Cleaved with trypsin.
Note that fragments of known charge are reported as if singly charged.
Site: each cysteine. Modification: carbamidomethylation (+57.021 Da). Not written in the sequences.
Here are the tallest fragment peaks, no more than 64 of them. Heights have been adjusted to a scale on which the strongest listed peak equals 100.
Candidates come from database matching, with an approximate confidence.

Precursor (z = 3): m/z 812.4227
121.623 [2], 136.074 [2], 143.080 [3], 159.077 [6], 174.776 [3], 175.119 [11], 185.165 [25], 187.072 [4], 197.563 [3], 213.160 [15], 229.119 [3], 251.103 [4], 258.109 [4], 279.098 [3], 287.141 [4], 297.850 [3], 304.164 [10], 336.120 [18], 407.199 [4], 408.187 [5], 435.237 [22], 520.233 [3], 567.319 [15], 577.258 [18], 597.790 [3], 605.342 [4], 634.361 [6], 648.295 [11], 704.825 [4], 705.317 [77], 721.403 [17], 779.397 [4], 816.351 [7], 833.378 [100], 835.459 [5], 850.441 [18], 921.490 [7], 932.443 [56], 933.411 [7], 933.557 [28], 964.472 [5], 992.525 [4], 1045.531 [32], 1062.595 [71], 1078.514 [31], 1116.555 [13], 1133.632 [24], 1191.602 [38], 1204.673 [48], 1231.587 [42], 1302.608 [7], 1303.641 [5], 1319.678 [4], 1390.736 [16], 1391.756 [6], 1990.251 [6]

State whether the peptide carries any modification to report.
Yes, modified as follows: deamidation on N14.

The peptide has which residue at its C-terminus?
R (arginine).

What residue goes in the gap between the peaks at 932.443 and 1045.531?
Between the peaks lies a gap of 113.088, matching leucine or isoleucine (L/I), for which the residue mass is 113.084.

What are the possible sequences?
LVAAAAHSLVEAAN(deam)ALVQGAGSEER
Confidence in the match: 99%

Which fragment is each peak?
175.119 [y1 +R]; 304.164 [y2 +E]; 520.233 [y4 +SE]; 577.258 [y5 +G]; 648.295 [y6 +A]; 705.317 [y7 +G]; 833.378 [y8 +Q]; 932.443 [y9 +V]; 1045.531 [y10 +L]; 1116.555 [y11 +A]; 1231.587 [y12 +N(deam)]; 213.160 [b2 +LV]; 634.361 [b7]; 721.403 [b8 +S]; 933.557 [b10 +LV]; 1062.595 [b11 +E]; 1133.632 [b12 +A]; 567.319 [b12^2]; 1204.673 [b13 +A]; 1319.678 [b14 +N(deam)]; 1390.736 [b15 +A]; 816.351 [y8-17]; 408.187 [y8-18^2]; 921.490 [b20-17^2]; 185.165 [a2]; 143.080 [int. AA]; 159.077 [int. AN(deam)-28]; 187.072 [int. AN(deam)]; 229.119 [int. VE]; 258.109 [int. AAN(deam)]

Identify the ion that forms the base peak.
The annotation at m/z 833.378 is y8, which stands for the last 8 residues (QGAGSEER), charge 1+.

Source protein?
Talin-1 (LOC118280010, A0A9R0F135, Spodoptera frugiperda), residues 3007 to 3031 (shared; other genes: 2).

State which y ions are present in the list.
y1, y2, y4, y5, y6, y7, y8, y9, y10, y11 and y12.